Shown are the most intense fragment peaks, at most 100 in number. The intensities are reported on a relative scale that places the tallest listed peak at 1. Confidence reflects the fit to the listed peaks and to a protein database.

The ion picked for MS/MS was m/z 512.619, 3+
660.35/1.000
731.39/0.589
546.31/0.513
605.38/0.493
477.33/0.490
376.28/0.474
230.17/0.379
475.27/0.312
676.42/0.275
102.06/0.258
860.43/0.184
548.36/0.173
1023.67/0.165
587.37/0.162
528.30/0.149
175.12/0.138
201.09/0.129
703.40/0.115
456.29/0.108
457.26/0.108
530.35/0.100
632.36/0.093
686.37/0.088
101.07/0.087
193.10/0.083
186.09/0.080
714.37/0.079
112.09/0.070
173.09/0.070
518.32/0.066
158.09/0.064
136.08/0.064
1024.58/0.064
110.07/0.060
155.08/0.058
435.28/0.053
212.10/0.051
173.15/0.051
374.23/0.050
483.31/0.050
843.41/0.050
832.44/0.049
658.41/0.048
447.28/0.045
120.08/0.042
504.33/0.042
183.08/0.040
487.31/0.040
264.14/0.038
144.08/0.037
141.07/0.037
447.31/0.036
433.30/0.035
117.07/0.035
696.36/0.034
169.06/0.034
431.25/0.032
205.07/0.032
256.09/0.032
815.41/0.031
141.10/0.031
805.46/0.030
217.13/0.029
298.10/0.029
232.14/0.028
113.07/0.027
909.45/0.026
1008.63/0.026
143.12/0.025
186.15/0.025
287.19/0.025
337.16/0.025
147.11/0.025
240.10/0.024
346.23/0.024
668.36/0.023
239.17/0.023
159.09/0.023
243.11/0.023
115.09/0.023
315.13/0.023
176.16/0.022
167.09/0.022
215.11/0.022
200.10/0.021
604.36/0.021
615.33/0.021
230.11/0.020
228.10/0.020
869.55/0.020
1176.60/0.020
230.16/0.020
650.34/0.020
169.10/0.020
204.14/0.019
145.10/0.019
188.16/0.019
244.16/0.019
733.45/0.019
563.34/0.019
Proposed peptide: [TMT6plex]-GSTANAEAGATK[TMT6plex]
How sure: 99%
PTMs: a TMT 6/10/11-plex tag on the N-terminus and a TMT 6/10/11-plex tag on K12
Molecular formula: C58[13C]8H112N16[15N]2O23
Calculated monoisotopic mass: 1534.8357 Da
Bond coverage: 11 of 11
Residues the ladder does not order: none
Annotation: 102.06 imm(E), 145.10 internal TA-CO, 155.08 internal TA-H2O, 158.09 internal AN-CO, 173.09 internal TA, 183.08 internal AE-H2O, 186.09 internal AN, 200.10 internal AGA, 201.09 internal AE, 212.10 internal GAT-H2O, 230.11 internal GAT, 230.16 y2-H2O^2, 230.17 whole tag, 239.17 y2^2, 287.19 b1, 315.13 internal NAE, 346.23 a2, 374.23 b2, 376.28 y1, 447.28 a3, 457.26 b3-H2O, 475.27 b3, 477.33 y2, 518.32 a4, 528.30 b4-H2O, 530.35 y3-H2O, 546.31 b4, 548.36 y3, 587.37 y4-H2O, 605.38 y4, 632.36 a5, 658.41 y5-H2O, 660.35 b5, 676.42 y5, 703.40 a6, 714.37 b6-NH3, 731.39 b6, 805.46 y6, 832.44 a7, 843.41 b7-NH3, 860.43 b7

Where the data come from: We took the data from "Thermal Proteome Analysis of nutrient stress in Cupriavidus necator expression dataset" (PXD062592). Organism(s): Cupriavidus necator H16. The peptides result from digestion with trypsin. Instrument of acquisition: Q Exactive. Note that fragments of known charge are reported as if singly charged.